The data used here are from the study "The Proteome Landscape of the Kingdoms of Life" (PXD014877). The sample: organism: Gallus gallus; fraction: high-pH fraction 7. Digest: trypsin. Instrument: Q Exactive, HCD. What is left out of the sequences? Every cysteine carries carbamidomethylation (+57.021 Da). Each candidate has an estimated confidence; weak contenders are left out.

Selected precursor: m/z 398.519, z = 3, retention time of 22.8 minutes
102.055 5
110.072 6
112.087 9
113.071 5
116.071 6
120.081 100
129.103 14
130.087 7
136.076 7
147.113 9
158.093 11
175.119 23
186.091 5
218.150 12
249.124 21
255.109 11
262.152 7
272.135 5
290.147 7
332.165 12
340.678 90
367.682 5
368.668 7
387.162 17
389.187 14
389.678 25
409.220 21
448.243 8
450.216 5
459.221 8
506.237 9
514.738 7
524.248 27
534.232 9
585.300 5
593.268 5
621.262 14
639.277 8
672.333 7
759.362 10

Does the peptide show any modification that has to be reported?
Negative.

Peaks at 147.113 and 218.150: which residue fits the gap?
Gap: 71.037 | Match: alanine (A) | Residue mass: 71.037

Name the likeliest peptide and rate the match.
FEGTSSHTEAK
Match confidence: very strong, 99%
Could also be: none in contention

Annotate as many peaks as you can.
102.06: Imm-E
110.07: Imm-H
120.08: Imm-F
129.10: y1-H2O
130.09: y1-NH3
147.11: y1
218.15: y2
249.12: a2
448.24: y4
450.22: y9-H2O++
459.22: y9++
514.74: y10-H2O++
585.30: y5
672.33: y6
759.36: y7

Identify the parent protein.
VPS26 retromer complex component B (VPS26B, A0A8V0ZX97, Gallus gallus), residues 356 to 366.